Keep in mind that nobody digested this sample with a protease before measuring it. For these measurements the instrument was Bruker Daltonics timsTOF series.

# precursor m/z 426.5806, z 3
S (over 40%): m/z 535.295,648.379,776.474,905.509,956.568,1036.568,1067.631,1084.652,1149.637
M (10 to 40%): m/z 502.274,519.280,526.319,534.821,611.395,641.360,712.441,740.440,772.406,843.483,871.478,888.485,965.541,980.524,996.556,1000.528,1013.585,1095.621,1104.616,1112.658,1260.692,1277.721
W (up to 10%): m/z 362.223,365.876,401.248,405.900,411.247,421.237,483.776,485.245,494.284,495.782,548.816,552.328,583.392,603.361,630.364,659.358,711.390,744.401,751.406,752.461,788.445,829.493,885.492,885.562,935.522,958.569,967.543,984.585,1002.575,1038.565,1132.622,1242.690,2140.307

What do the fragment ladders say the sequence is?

Precursor m/z 426.5806 at 3+ works out to 1276.720 Da neutral mass.

y ladder, read from the C-terminal end, beginning with water plus a proton (19.018):
y? 535.295: +516.277 = residues not identified by this step
y? 648.379: +113.084 = L/I
y? 776.474: +128.095 = K
y? 905.509: +129.035 = E
y? 1036.568: +131.059 = M
y? 1149.637: +113.069 = L/I
Between the last y ion and the whole peptide (MH+): 128.09 = K

Beginning at a proton (1.007), read the b ions from the N-terminus:
b? 502.274: +501.267 = residues not identified by this step
b? 630.364: +128.090 = K
b? 1013.585: +383.221 = residues not identified by this step
b? 1112.658: +99.073 = V
Gap between the last b ion and the whole peptide (MH+, less water): 147.06 = F

b 1013.585 plus y 535.295 differs from the neutral mass plus two protons by 270.15 = a gap that could be N + R

Reading, N- to C-terminus: KLMEKL[270.15]VF (unresolved stretches are given as masses). Any L could be I.

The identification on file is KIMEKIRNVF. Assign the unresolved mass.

RN weighs 270.144, for the gap of 270.15.
Peptide mass: 1276.733 Da (calculated).

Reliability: confident
Annotated peaks: 485.25 (b4-NH3) | 502.27 (b4) | 535.30 (y4) | 630.36 (b5) | 648.38 (y5) | 776.47 (y6) | 888.49 (y7-NH3) | 905.51 (y7) | 996.56 (b8-NH3) | 1013.59 (b8) | 1036.57 (y8) | 1084.65 (a9) | 1095.62 (b9-NH3) | 1112.66 (b9) | 1132.62 (y9-NH3) | 1149.64 (y9) | 1277.72 (precursor)